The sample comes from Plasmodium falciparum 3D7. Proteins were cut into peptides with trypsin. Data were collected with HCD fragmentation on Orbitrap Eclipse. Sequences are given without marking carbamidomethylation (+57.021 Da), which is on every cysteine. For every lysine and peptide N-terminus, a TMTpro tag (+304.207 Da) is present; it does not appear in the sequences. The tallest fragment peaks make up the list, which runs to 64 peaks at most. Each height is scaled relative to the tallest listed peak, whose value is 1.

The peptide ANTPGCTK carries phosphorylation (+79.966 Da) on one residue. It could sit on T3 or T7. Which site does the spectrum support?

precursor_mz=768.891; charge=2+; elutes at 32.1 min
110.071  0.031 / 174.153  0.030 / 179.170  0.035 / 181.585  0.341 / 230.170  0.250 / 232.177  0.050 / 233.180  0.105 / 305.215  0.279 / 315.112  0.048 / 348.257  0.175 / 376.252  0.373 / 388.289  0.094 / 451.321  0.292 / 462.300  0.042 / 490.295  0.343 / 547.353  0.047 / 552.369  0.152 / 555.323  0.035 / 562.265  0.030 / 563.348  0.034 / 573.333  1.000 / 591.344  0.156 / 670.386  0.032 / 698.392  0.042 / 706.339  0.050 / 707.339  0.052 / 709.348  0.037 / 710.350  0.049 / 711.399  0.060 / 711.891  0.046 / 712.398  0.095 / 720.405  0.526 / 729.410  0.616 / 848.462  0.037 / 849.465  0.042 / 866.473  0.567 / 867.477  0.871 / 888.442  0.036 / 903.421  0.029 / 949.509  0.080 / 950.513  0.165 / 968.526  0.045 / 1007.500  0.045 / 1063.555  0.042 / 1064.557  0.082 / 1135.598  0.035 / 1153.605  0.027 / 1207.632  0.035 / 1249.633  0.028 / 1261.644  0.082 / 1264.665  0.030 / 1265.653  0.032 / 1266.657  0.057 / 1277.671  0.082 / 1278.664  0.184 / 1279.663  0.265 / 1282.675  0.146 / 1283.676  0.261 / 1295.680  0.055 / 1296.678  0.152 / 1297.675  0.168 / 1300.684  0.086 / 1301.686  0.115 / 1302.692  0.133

Ion(s) y2 at 552.369, y3 at 712.398 and y5 at 866.473: match for T3, no match for T7. The site of modification is T3; the peptide is ANT(ph)PGCTK.

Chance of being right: 99%
Peak annotations: {"cleaved tag": 305.22, "internal-PGC": 315.11, "a1": 348.26, "b1": 376.25, "y1": 451.32, "a2": 462.30, "b2": 490.30, "y2": 552.37, "b3-H3PO4": 573.33, "b4-H3PO4": 670.39, "y3": 712.40, "y5-H2O": 848.46, "y5": 866.47, "y6-H3PO4": 949.51, "y7-H3PO4": 1063.56}